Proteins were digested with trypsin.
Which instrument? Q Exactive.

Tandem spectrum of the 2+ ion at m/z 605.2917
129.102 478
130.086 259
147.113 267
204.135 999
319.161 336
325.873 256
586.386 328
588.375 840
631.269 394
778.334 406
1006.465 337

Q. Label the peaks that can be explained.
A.
  147.11 y1 +K
  204.14 y2 +G
  319.16 y3 +D
  631.27 b5
  778.33 b6 +F
  129.10 y1-H2O
  130.09 y1-NH3

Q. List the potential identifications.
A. RDTEEFIDGK
Probability correct: 0.99